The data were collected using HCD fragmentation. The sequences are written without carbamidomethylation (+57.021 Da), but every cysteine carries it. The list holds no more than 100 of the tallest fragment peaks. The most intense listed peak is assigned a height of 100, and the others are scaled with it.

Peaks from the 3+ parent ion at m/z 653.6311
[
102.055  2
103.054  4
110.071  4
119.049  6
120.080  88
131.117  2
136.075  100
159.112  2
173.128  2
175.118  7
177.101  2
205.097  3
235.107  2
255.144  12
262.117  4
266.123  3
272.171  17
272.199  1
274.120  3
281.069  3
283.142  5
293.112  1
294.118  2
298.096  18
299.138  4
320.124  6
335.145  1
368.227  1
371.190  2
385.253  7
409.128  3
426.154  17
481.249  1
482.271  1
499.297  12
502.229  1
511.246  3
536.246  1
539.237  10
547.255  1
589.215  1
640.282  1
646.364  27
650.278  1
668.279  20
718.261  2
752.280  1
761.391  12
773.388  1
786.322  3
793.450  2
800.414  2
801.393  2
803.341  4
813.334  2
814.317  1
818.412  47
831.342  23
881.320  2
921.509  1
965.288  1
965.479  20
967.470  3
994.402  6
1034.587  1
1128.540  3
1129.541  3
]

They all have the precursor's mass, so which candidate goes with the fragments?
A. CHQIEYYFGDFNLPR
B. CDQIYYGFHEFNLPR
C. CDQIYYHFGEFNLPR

CHQIEYYFGDFNLPR, labeled A. Series b and y, matched ions: 15 for A, 5 for B and 5 for C.

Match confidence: confident, 99%
Annotated peaks: 102.055 is imm(E); 110.071 is imm(H); 120.080 is imm(F); 136.075 is imm(Y); 175.118 is y1+; 177.101 is int. FG-CO; 205.097 is int. FG; 255.144 is y2-NH3+; 262.117 is int. FN; 266.123 is int. HQ; 272.171 is y2+; 293.112 is int. EY; 298.096 is b2+; 320.124 is int. FGD; 368.227 is y3-NH3+; 371.190 is int. QIE; 385.253 is y3+; 409.128 is b3-NH3+; 426.154 is b3+; 482.271 is y4-NH3+; 499.297 is y4+; 511.246 is a4+; 539.237 is b4+; 640.282 is a5+; 646.364 is y5+; 668.279 is b5+; 761.391 is y6+; 801.393 is y7-NH3+; 813.334 is b6-H2O+; 814.317 is b6-NH3+; 818.412 is y7+; 831.342 is b6+; 965.479 is y8+; 994.402 is b7+; 1128.540 is y9+; 1129.541 is y9+ iso1